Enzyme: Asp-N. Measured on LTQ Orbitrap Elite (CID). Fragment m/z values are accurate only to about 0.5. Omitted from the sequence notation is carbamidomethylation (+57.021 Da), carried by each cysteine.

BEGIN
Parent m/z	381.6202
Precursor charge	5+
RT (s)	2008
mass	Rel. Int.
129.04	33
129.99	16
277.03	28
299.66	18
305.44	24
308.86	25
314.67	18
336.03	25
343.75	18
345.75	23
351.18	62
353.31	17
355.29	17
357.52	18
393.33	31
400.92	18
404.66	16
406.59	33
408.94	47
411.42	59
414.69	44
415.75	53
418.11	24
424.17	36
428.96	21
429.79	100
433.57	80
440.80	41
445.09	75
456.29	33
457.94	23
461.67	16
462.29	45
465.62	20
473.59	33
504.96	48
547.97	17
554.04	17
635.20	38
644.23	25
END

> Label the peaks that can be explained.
{"393.33": "y3", "353.31": "y6++", "445.09": "y11+++", "414.69": "b7++", "314.67": "b8+++", "644.23": "b11++", "429.79": "b11+++", "504.96": "b13+++", "129.04": "y1-H2O", "462.29": "b12+++ or b8-H2O++"}

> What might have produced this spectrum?
DRRSGKKIEESPKFVK, probability 99%

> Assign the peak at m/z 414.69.
m/z 414.69 = b7++; the first 7 residues (DRRSGKK), charge 2+.

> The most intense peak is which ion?
The ion b11+++ gives the peak at m/z 429.79; it corresponds to the first 11 residues (DRRSGKKIEES), charge 3+.

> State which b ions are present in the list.
b7, b8, b11 and b13.